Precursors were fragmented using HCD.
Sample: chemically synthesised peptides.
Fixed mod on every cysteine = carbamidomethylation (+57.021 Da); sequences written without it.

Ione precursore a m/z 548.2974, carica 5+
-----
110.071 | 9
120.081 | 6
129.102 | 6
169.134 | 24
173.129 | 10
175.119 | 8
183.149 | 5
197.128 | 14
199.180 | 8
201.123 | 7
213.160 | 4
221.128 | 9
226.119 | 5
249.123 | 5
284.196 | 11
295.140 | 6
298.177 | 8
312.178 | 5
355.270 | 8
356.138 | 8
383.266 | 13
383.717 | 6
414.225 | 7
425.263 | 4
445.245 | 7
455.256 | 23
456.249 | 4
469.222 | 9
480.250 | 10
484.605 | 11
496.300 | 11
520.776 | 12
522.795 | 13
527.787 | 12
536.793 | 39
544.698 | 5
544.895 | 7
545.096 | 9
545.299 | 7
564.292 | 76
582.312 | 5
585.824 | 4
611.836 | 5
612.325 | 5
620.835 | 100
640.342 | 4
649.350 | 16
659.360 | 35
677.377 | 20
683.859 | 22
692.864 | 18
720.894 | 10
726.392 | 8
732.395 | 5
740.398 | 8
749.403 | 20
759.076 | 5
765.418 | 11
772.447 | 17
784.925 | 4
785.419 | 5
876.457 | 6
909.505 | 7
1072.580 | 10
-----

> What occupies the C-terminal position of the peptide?
That is arginine (R).

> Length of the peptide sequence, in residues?
A total of 25 residues.

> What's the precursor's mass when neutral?
The neutral mass is 2736.451 Da, from (m/z − 1.00728) × 5.

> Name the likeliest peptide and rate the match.
#1 PVTFVDGRSLPAGSLISMHIYALHR (99%)

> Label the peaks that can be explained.
imm(H) (110.071) | imm(F) (120.081) | a2 (169.134) | int(VT-CO) (173.129) | y1 (175.119) | b2 (197.128) | int(VT) (201.123) | int(TF-CO) (221.128) | int(PAG) (226.119) | int(TF) (249.123) | b3 (298.177) | y2 (312.178) | int(SMH) (356.138) | y10(3+) (414.225) | y3 (425.263) | b4 (445.245) | y7(2+) (455.256) | int(ISMH) (469.222) | b9(2+) (480.250) | y4 (496.300) | y8(2+) (520.776) | b10-H2O(2+) (527.787) | b10(2+) (536.793) | precursor-H2O(5+) (544.698) | precursor-NH3(5+) (544.895) | precursor-NH3(5+) 13C (545.096) | precursor-NH3(5+) 13C2 (545.299) | y9(2+) (564.292) | b12-H2O(2+) (611.836) | b12-NH3(2+) (612.325) | b12(2+) (620.835) | b13-H2O(2+) (640.342) | b13(2+) (649.350) | y5 (659.360) | y11(2+) (677.377) | b14-H2O(2+) (683.859) | b14(2+) (692.864) | y12(2+) (720.894) | b15-H2O(2+) (740.398) | b15(2+) (749.403) | y6 (772.447) | y14(2+) (784.925) | y7 (909.505) | b10 (1072.580)

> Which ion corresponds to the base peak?
Peak at m/z 620.835, assigned b12(2+): the first 12 residues (PVTFVDGRSLPA), charge 2+.